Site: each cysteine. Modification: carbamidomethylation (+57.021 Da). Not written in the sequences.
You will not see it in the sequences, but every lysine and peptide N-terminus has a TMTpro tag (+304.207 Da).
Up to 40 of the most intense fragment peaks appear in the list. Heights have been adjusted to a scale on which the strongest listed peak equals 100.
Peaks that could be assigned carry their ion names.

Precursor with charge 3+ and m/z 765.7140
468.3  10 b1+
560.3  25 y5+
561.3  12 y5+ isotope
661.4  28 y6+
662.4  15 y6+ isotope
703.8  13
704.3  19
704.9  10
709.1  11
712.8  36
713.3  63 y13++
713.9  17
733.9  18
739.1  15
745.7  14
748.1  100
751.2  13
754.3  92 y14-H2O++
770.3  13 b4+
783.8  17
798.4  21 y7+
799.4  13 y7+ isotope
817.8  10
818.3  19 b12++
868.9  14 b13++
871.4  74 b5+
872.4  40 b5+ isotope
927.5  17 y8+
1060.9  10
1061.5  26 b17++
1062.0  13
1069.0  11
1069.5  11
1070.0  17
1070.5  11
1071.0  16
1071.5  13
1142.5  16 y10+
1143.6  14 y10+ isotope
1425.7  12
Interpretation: YSTNTPGQSQEHTGTQVR, 99%
Mods: only the fixed ones
Precursor mass error: -0.4 ppm
Intensity explained: 56%
Backbone bonds with an ion: 9 of 17
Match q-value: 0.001
From protein: Alkaline phosphatase (KY5_4199c, A0A291QCJ4)
Location: 413-430
Peptide ends: one end was not made by the enzyme

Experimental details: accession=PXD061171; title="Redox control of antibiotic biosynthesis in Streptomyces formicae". This one is from Streptomyces formicae. Sample conditions: material: whole-cell biomass; medium: SFM agar; time: 5 days growth. Digest: trypsin. Acquisition details: instrument Orbitrap Eclipse, fragmentation CID. Fragment masses are of low resolution, good to about 0.5 m/z.